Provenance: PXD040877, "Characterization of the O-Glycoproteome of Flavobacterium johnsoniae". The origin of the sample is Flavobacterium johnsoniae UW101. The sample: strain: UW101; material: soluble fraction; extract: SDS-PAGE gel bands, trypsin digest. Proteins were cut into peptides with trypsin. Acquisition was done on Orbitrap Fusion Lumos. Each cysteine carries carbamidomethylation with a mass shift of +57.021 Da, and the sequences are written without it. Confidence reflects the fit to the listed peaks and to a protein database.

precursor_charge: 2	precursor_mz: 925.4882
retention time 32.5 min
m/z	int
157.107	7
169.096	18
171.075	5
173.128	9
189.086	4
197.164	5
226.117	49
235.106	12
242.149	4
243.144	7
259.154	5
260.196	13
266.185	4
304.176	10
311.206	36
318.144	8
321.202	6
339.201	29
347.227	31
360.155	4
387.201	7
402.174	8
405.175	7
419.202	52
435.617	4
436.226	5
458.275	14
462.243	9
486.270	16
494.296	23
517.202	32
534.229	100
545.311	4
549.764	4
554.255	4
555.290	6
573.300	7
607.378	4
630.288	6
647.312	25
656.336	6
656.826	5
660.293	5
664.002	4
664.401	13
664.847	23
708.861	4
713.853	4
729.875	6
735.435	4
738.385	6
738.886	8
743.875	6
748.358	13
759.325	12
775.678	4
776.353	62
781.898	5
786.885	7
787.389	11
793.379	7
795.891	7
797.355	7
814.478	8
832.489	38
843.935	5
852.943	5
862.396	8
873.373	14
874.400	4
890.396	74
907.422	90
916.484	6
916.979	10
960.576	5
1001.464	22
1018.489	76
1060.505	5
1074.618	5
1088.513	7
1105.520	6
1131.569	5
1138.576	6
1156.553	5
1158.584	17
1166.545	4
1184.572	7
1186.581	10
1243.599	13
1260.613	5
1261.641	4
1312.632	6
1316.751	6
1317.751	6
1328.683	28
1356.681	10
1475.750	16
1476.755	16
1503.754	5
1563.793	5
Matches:
- RFDDIENKPAGLFSIK [99%]
Modified residues: none | Precursor error: -6.2 ppm | Bond coverage: 13 of 15 | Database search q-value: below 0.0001 | From protein: Inorganic pyrophosphatase (ppa, A5FJW5) | Species: Flavobacterium johnsoniae
Matched peaks:
| m/z | ion |
|---|---|
| 169.096 | internal-PA |
| 226.117 | internal-PAG |
| 235.106 | internal-FS |
| 242.149 | internal-AGL |
| 243.144 | internal-NK |
| 260.196 | y2 |
| 304.176 | b2 |
| 339.201 | internal-PAGL |
| 347.227 | y3 |
| 402.174 | b3-NH3 |
| 419.202 | b3 |
| 486.270 | internal-PAGLF |
| 494.296 | y4 |
| 517.202 | b4-NH3 |
| 534.229 | b4 |
| 549.764 | b9-NH3++ |
| 573.300 | internal-PAGLFS |
| 607.378 | y5 |
| 630.288 | b5-NH3 |
| 647.312 | b5 |
| 664.401 | y6 |
| 735.435 | y7 |
| 748.358 | a6 |
| 759.325 | b6-NH3 |
| 776.353 | b6 |
| 786.885 | b14-H2O++ |
| 787.389 | b14-NH3++ |
| 795.891 | b14++ |
| 814.478 | y8-H2O |
| 832.489 | y8 |
| 862.396 | a7 |
| 873.373 | b7-NH3 |
| 890.396 | b7 |
| 916.484 | prec-H2O++ |
| 916.979 | prec-NH3++ |
| 960.576 | y9 |
| 1001.464 | b8-NH3 |
| 1018.489 | b8 |
| 1074.618 | y10 |
| 1158.584 | a10 |
| 1186.581 | b10 |
| 1243.599 | b11 |
| 1316.751 | y12 |
| 1317.751 | y12 iso1 |
| 1328.683 | a12 |
| 1356.681 | b12 |
| 1475.750 | a13 |
| 1476.755 | a13 iso1 |
| 1503.754 | b13 |